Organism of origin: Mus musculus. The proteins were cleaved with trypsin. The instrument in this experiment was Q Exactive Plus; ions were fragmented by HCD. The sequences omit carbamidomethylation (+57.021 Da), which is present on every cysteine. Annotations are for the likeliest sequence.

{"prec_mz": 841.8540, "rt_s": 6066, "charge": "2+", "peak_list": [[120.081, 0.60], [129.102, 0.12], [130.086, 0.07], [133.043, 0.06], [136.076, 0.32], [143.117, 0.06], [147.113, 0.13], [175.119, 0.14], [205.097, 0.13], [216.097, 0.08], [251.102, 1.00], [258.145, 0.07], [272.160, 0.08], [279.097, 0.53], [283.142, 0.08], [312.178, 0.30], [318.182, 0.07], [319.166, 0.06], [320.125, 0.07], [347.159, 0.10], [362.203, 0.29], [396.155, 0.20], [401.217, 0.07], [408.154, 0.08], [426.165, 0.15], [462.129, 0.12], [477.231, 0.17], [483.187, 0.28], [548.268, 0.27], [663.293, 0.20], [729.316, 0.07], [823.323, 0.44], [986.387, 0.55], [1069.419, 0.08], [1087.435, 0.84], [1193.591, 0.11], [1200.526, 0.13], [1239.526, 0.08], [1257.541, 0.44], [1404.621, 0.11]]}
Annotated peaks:
120.08 imm(F)
129.10 y_1-H2O
130.09 y_1-NH3
133.04 imm(C(cam))
136.08 imm(Y)
147.11 y_1
205.10 internal-FG
216.10 internal-SQ
251.10 a_2
258.15 y_2-NH3
272.16 internal-GLT
279.10 b_2
318.18 internal-FGL
362.20 y_3
408.15 b_3-H2O
426.17 b_3
462.13 internal-CDAD
477.23 y_4
483.19 b_4
548.27 y_5
663.29 y_6
823.32 y_7
986.39 y_8
1069.42 y_9-H2O
1087.44 y_9
1200.53 y_10
1239.53 y_11-H2O
1257.54 y_11
1404.62 y_12
Assignment: DYFGLTYCDADSQK
Chance of being right: 0.99
Not ruled out: none
Formula: C73H103N17O27S
Calculated mass: 1681.6930 Da
Explained intensity: 86%
From protein: Erythrocyte membrane protein band 4.1 like 1 (Epb41l1, E9PV14)
Position in protein: 136-149
Protein's organism: Mus musculus
Observed mass: 1681.693 Da